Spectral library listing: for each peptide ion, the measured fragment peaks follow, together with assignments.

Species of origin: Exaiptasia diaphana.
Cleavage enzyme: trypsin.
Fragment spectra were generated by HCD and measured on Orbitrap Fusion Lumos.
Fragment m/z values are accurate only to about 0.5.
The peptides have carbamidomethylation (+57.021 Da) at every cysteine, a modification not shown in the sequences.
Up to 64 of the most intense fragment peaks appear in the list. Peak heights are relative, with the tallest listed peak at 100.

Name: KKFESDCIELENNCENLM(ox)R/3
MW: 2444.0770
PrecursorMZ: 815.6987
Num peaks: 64
120.15 31 immonium F
129.17 63 b_2++
133.12 33
175.14 57 y_1+
215.13 33
227.10 30
243.15 37
244.14 41
246.20 47
257.22 30 b_2+
258.23 30
322.18 34 y_2+
435.29 30 y_3+
448.54 29 b_7++
471.21 40
472.28 25
485.33 47
490.97 58
503.34 26
504.41 24
533.41 31 b_4+
549.33 49 y_4+
569.43 54 b_9++
570.31 78
571.38 35
614.43 53
669.35 38
678.42 50 y_5+
701.50 29
735.49 38 b_6+
763.20 30
774.42 75
775.49 33
797.52 38
798.44 48
804.54 29 b_13++
807.15 28
838.43 50 y_6+
839.46 27 y_6+ isotope
888.45 53
889.48 31
895.49 56 b_7+
896.48 29 b_7+ isotope
952.50 36 y_7+
953.44 28 y_7+ isotope
985.54 39
986.60 27
1002.54 100
1003.53 44
1008.50 38 b_8+
1009.51 38
1066.52 70 y_8+
1067.52 39 y_8+ isotope
1114.55 35
1131.57 58
1132.59 35
1137.62 78 b_9+
1138.56 57 b_9+ isotope
1139.61 31
1178.54 27 y_9-NH3+
1195.53 40 y_9+
1196.58 29 y_9+ isotope
1209.69 25
1244.64 29
Estimated confidence: 0.99

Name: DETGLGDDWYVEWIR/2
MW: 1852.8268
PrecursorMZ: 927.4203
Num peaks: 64
120.11 30
136.14 24 immonium Y
159.07 20 immonium W
166.11 22
175.13 42 y_1+
183.15 42
211.19 77
217.14 28 a_2+
245.12 43 b_2+
247.13 20
272.13 17
288.25 32 y_2+
298.18 17
324.28 55
328.22 18 b_3-H2O+
385.18 37 b_4-H2O+
403.21 18 b_4+
409.35 19
420.08 22
439.31 52
443.42 16
474.33 31 y_3+
552.35 34
603.33 41 y_4+
604.33 31
702.37 42 y_5+
703.42 16 y_5+ isotope
741.50 16
766.53 17
773.32 26
774.32 17
807.33 17
838.52 100
839.48 49
840.41 16
865.46 55 y_6+
866.47 25 y_6+ isotope
886.52 32
887.40 18
905.50 55
906.51 21
909.52 16
976.51 55
977.49 24
1051.60 52 y_7+
1052.55 33 y_7+ isotope
1089.62 53
1090.64 22
1102.46 26
1103.43 18
1130.58 17
1166.57 37 y_8+
1167.60 29 y_8+ isotope
1204.65 74
1205.65 33
1281.62 19 y_9+
1303.75 38
1304.67 22
1338.66 72 y_10+
1339.66 62 y_10+ isotope
1340.58 26
1374.87 34
1418.73 48
1419.72 29
Estimated confidence: 0.99